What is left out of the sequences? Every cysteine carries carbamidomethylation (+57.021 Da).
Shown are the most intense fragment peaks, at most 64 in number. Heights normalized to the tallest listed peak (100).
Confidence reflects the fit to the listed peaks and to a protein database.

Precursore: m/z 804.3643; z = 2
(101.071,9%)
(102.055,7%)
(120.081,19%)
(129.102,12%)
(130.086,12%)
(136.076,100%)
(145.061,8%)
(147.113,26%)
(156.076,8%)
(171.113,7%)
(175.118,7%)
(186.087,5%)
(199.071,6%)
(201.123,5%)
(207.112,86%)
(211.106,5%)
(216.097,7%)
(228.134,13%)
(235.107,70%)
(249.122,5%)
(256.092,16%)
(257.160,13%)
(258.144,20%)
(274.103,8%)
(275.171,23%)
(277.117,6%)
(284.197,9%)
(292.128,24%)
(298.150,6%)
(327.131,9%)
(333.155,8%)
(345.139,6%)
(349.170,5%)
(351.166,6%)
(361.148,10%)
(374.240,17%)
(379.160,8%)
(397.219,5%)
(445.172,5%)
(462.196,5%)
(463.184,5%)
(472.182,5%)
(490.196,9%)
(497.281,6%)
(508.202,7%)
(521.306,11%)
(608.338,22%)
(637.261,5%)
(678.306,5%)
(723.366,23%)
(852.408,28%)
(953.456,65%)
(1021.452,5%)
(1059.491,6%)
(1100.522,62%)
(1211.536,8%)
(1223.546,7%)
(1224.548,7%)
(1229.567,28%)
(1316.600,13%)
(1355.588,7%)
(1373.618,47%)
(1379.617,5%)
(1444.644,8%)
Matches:
1) YAGSEFTEDSFVQK [99%]
Mods: none
Calculated mass: 1606.7151 Da
Mass error: -0.7 ppm
Bond coverage: 13 of 13
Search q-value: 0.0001
Observed mass: 1606.714 Da
Order not fixed by the main ion series: none
Fragment matches:
mz,ion
147.113,y1
275.171,y2
374.240,y3
521.306,y4
608.338,y5
723.366,y6
852.408,y7
953.456,y8
1100.522,y9
1229.567,y10
1316.600,y11
1373.618,y12
1444.644,y13
235.107,b2
292.128,b3
379.160,b4
508.202,b5
129.102,y1-H2O
130.086,y1-NH3
257.160,y2-H2O
258.144,y2-NH3
678.306,y12-H2O++
361.148,b4-H2O
490.196,b5-H2O
637.261,b6-H2O
207.112,a2
351.166,a4
145.061,internal-GS
216.097,internal-AGS
228.134,internal-VQ
249.122,internal-FT
256.092,internal-GSE-H2O
274.103,internal-GSE
277.117,internal-EF
345.139,internal-AGSE
101.071,imm Q
102.055,imm E
120.081,imm F
136.076,imm Y

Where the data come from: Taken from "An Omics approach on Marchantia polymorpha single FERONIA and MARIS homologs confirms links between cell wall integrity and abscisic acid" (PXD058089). Source species: Marchantia polymorpha. Sample conditions: run type: fraction series; material: thallus with rhizoids; pooled conditions: Tak-1, Tak-2, Mpfer-1, Mpmri-1; extract: strong cation exchange fractionation; fraction: SCX fraction 5. Cleaved with trypsin. How were the spectra acquired? On Q Exactive Plus, using HCD.